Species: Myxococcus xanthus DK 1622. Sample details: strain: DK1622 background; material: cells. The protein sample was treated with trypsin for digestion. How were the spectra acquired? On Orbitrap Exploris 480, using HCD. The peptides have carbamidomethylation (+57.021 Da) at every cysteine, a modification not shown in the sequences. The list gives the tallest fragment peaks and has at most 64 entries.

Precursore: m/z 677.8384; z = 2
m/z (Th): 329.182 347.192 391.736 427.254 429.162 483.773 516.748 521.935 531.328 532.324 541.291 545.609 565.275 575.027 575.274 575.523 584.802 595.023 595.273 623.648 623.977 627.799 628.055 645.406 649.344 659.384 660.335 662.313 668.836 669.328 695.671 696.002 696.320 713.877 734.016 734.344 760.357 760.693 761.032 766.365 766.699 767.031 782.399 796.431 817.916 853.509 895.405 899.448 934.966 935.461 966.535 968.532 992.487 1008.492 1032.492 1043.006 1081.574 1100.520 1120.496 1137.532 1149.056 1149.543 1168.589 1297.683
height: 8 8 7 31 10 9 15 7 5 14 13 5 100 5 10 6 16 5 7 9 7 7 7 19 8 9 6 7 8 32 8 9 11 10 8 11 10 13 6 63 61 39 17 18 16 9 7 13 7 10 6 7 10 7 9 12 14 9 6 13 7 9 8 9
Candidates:
#1 WSDGLHQAIEAK [confident, 99%]
PTMs: none
Formula: C60H91N17O19
Calculated mass: 1353.6677 Da
Error: -4.0 ppm
Share of listed intensity explained: 22%
Backbone bonds with an ion: 8 of 11
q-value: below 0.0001
Protein match: Protein translocase subunit SecA (secA, Q1D1H8)
Protein positions: 331-342
Protein's organism: Myxococcus xanthus
Precursor neutral mass: 1353.662 Da
Residues the ladder does not order: G4-L5, Q7-A8, A11-K12
Marked peaks:
m/z 347.192: y3
m/z 659.384: y6
m/z 796.431: y7
m/z 966.535: y9
m/z 483.773: y9++
m/z 1081.574: y10
m/z 541.291: y10++
m/z 1168.589: y11
m/z 584.802: y11++
m/z 696.320: b6
m/z 895.405: b8
m/z 1008.492: b9
m/z 1137.532: b10
m/z 329.182: y3-H2O
m/z 1120.496: b10-NH3
m/z 668.836: prec-H2O++
m/z 669.328: prec-NH3++